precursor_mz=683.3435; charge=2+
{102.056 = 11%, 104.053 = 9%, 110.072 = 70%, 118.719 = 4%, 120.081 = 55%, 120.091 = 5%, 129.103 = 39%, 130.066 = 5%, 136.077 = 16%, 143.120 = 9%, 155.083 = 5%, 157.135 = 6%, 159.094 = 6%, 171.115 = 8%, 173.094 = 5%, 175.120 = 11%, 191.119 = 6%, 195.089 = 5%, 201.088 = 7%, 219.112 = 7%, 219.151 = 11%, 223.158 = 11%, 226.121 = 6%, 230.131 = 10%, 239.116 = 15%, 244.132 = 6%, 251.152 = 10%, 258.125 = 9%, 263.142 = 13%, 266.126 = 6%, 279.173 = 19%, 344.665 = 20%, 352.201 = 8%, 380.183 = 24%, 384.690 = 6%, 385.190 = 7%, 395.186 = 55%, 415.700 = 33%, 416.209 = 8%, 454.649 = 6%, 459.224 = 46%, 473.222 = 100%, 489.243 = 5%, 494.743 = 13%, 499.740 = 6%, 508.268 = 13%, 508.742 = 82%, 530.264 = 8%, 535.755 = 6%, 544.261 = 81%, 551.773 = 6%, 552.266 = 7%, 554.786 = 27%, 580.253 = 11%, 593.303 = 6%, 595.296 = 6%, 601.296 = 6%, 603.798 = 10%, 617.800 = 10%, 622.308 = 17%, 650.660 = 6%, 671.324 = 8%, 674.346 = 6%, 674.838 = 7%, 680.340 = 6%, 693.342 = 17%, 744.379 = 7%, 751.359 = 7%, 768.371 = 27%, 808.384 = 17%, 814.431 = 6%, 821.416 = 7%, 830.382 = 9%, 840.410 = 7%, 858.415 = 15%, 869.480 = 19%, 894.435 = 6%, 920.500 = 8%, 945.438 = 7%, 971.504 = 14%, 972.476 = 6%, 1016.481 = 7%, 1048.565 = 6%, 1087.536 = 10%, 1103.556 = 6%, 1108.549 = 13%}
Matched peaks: {"y2 +FL": 279.173, "y7": 744.379, "y8 +N": 858.415, "y9 +I": 971.504, "y10 +H": 1108.549, "y10^2": 554.786, "b2 +AW": 258.125, "b3 +H": 395.186, "b4 +I": 508.268, "b5 +N": 622.308, "b6 +E": 751.359, "b7 +G": 808.384, "b8 +H": 945.438, "b8^2": 473.222, "b9 +A": 1016.481, "b9^2": 508.742, "b10^2 +A": 544.261, "b11^2 +F": 617.800, "y8-H2O": 840.410, "b9-H2O^2": 499.740, "b10-NH3^2": 535.755, "a2": 230.131, "prec-H2O^2": 674.346, "prec-NH3^2": 674.838, "int(GH)": 195.089, "int(HI-CO)": 223.158, "int(HI)": 251.152, "int(GHA)": 266.126, "imm(E)": 102.056, "imm(H)": 110.072, "imm(F)": 120.081, "imm(W)": 159.094}
Interpretation: AWHINEGHAAFL 99%
Mods: none
Chemical formula: C64H88N18O16
Theoretical neutral mass: 1364.6626 Da
Error: +7.2 ppm
Bond coverage: 10 of 11
Cleavage: one end was not made by the enzyme
Residues whose order the peaks leave open: A1-W2

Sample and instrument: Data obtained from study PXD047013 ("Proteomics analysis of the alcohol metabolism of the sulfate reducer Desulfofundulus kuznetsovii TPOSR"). The biological source of the sample is Desulfofundulus sp. TPOSR. Experimental condition: strain: TPOSR (DSM 110707); genome: GCF_011393055.1; material: cells; treatment: methanol (20 mM) as electron donor; time: mid-exponential phase. The protease here was trypsin. Setup: Orbitrap Exploris 480, HCD.